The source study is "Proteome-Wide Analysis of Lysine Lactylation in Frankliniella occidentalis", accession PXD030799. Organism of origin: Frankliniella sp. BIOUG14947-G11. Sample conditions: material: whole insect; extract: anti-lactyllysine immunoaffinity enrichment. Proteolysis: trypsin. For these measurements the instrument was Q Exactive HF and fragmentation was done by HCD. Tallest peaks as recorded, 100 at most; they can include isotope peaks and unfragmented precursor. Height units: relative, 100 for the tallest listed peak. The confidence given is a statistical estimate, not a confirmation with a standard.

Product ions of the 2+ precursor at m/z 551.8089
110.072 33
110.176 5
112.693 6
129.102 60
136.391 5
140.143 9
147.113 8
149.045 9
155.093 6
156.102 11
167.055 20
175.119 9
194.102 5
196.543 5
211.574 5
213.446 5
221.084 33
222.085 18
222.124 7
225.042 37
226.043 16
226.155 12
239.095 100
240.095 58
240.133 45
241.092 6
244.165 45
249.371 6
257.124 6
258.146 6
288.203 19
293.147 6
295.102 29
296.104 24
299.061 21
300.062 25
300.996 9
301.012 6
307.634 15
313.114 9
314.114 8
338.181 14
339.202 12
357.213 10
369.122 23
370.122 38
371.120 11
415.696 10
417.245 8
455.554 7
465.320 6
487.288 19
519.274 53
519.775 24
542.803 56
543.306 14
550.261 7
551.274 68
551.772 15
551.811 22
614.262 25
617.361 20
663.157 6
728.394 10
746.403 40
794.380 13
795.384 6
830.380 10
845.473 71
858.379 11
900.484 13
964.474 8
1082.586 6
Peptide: EKVEK(lac)ELR
Confidence in the match: 0.90
Also possible: none found
Calculated mass: 1101.6030 Da
Precursor error: +0.2 ppm
Share of listed intensity explained: 25%
Bonds covered: 7 of 7
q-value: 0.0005
Measured neutral mass: 1101.603 Da
Interpreted peaks: y(1) (175.119) | b(2)-H2O (240.133) | b(2) (258.146) | y(2) (288.203) | b(3)-H2O (339.202) | b(3) (357.213) | y(3) (417.245) | y(7)^2 (487.288) | prec-H2O^2 (542.803) | prec-H2O^2 isotope (543.306) | prec^2 (551.811) | y(4) (617.361) | y(5)-H2O (728.394) | y(5) (746.403) | y(6) (845.473)